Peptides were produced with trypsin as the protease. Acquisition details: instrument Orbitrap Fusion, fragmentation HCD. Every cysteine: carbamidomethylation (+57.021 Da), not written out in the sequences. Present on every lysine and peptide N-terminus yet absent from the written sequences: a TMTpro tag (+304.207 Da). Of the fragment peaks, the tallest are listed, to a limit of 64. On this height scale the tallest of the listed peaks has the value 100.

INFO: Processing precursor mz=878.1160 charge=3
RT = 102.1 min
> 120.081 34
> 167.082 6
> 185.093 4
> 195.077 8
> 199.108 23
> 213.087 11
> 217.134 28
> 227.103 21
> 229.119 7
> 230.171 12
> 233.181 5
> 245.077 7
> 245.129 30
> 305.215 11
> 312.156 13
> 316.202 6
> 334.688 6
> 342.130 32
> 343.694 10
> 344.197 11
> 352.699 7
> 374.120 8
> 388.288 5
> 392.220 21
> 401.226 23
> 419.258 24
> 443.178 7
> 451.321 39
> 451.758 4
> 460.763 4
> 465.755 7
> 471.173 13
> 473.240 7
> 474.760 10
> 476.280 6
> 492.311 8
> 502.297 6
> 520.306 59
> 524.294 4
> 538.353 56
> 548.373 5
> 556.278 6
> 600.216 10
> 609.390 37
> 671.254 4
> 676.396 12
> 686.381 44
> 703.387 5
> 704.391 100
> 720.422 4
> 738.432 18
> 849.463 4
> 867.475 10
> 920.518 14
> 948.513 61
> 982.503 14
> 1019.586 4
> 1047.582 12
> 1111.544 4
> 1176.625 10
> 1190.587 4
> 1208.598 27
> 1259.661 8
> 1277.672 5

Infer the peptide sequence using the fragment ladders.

Precursor m/z 878.1160, charge 3+, neutral mass 2631.326 Da.

y series read C-terminus first; origin at water plus a proton (19.018):
y1 451.321: +432.303 = K(+304.21)
y2 538.353: +87.032 = S
y3 609.390: +71.037 = A
y4 738.432: +129.042 = E
y5 867.475: +129.043 = E
y6 982.503: +115.028 = D
y7 1111.544: +129.041 = E
y8 1208.598: +97.054 = P
Delta (MH+ - last y): 1423.74 = a stretch of undetermined residues

b series from the N-terminal end, starting value H+ (1.007):
b1 419.258: +418.251 = N with the terminal +304.21
b2 520.306: +101.048 = T
b4 704.391: +184.085 = a gap (could be P + S, in either order)
b6 948.513: +244.122 = a gap (could be F + P, or L/I + M, in either order)
b7 1047.582: +99.069 = V
b8 1176.625: +129.043 = E
b9 1277.672: +101.047 = T

b 1277.672 plus y 1208.598 differs from the neutral mass plus two protons by 147.07 = F

That gives NT(184.085 Da)(244.122 Da)VETFPEDEEASK; these steps do not settle the rest.

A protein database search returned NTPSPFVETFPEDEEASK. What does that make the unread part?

Gap 184.085 -> PS (184.085)
Gap 244.122 -> PF (244.121)
Peptide mass: 2631.320 Da (calculated).

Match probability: 99%
Fragment assignments: imm F (120.081), int(PS-H2O) (167.082), int(PS) (185.093), int(TP) (199.108), int(PF-CO) (217.134), int(PE) (227.103), int(VE) (229.119), int(ED) (245.077), int(PF) (245.129), whole tag (305.215), int(PED) (342.130), int(PFV) (344.197), int(EDE) (374.120), b1 (419.258), y1 (451.321), int(PEDE) (471.173), int(PFVE) (473.240), a2 (492.311), b2-H2O (502.297), b2 (520.306), y2 (538.353), y7(2+) (556.278), int(PEDEE) (600.216), y3 (609.390), int(PEDEEA) (671.254), a4 (676.396), b4-H2O (686.381), b4 (704.391), y4-H2O (720.422), y4 (738.432), y5-H2O (849.463), y5 (867.475), a6 (920.518), b6 (948.513), y6 (982.503), a7 (1019.586), b7 (1047.582), y7 (1111.544), b8 (1176.625), y8-H2O (1190.587), y8 (1208.598), b9-H2O (1259.661), b9 (1277.672)